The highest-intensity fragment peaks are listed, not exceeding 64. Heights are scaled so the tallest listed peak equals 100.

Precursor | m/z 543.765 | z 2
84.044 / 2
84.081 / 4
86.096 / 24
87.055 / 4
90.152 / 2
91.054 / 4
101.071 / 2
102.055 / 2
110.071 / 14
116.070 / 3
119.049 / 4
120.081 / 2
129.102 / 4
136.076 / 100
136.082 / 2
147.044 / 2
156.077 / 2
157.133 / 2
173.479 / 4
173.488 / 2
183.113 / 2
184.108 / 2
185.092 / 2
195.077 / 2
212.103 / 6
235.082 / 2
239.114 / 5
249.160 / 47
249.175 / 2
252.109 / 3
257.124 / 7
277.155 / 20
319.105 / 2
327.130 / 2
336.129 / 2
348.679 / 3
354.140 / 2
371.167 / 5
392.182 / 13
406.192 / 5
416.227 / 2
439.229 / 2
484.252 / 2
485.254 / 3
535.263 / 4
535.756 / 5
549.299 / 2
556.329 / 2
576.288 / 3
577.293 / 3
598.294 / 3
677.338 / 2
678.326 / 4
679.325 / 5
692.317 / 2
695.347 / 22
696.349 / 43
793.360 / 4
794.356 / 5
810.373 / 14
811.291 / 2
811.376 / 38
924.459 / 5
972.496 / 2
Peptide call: YLDPNLNHT
Probability correct: 99%
Matched intensity: 62%
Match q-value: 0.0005
From protein: Focal adhesion kinase 1 (PTK2, Q05397)
Taxon: Homo sapiens
Order taken from the database: Y1-L2, H8-T9
What each peak is:
136.076 Imm-Y
249.160 a2
86.096 Imm-L/I
695.347 y6
277.155 b2
110.071 Imm-H
810.373 y7
392.182 b3
257.124 y2
212.103 internal-PN
371.167 y3
239.114 y2-H2O
87.055 Imm-N
678.326 y6-NH3
252.109 internal-NH
598.294 y5
576.288 internal-PNLNH
677.338 y6-H2O
327.130 internal-DPN
102.055 y1-H2O
484.252 y4
184.108 internal-PN-CO
354.140 y3-NH3
439.229 internal-PNLN

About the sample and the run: Organism: Homo sapiens. Sample conditions: run type: fraction series; strain: SK-N-MC expressing HLA-A*02:01; material: cells; health: Ewing sarcoma; treatment: interferon gamma; dose: 100 IU/mL; time: 24 h; extract: HLA class I peptides (bb7.2 immunoprecipitation); fraction: 3. Proteolytic digestion was not part of the sample preparation. How were the spectra acquired? On Orbitrap Fusion, using HCD.